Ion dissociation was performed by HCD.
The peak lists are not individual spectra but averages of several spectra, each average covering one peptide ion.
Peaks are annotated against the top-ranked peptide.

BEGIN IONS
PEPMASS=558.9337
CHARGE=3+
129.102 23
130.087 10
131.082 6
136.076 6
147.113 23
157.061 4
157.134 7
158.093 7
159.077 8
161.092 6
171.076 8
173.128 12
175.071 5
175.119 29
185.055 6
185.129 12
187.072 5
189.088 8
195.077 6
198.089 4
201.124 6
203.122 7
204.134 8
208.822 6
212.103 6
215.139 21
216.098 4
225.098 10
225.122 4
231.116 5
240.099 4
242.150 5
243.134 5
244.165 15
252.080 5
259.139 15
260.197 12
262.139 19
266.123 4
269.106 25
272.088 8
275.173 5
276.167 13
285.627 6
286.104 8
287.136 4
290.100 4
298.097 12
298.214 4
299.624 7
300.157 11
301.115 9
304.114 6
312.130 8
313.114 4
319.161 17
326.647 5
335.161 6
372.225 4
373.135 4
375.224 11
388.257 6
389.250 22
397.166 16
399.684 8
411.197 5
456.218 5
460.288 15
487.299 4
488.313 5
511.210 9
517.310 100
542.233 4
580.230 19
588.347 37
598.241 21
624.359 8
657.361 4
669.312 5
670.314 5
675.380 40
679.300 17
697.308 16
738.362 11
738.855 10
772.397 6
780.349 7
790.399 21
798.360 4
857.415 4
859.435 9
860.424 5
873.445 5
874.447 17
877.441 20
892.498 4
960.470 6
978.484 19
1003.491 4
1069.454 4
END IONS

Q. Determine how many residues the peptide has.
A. 16 residues long.

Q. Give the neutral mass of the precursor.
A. Subtract 1.00728 from the m/z and multiply the result by 3: 1673.779 Da.

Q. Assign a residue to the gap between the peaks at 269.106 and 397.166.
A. The spacing comes out at 128.060. That corresponds to glutamine (Q), residue mass 128.059.

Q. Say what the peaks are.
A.
175.12 → y1
276.17 → y2
389.25 → y3
460.29 → y4
517.31 → y5
588.35 → y6
675.38 → y7
790.40 → y8
877.44 → y9
978.48 → y10
269.11 → b2
397.17 → b3
511.21 → b4
598.24 → b5
299.62 → b5 2+
697.31 → b6
798.36 → b7
399.68 → b7 2+
158.09 → y1-NH3
259.14 → y2-NH3
372.23 → y3-NH3
657.36 → y7-H2O
859.44 → y9-H2O
960.47 → y10-H2O
580.23 → b5-H2O
679.30 → b6-H2O
780.35 → b7-H2O
669.31 → a6
131.08 → internal-SA-CO
157.13 → internal-AI-CO
159.08 → internal-SA
161.09 → internal-TS-CO
171.08 → internal-TS-H2O
173.13 → internal-VT-CO
185.13 → internal-AI
189.09 → internal-TS
198.09 → internal-SAG-H2O
201.12 → internal-VT
215.14 → internal-IT
216.10 → internal-SAG
242.15 → internal-GAI
266.12 → internal-HQ
272.09 → internal-SDS-H2O
286.10 → internal-TSD-H2O
287.14 → internal-SAGA
290.10 → internal-SDS
304.11 → internal-TSD
860.42 → y9-H2O 13C

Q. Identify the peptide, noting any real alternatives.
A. MHQNSVTSDSAGAITR
Confidence in the match: very strong, 99%
Not ruled out: none close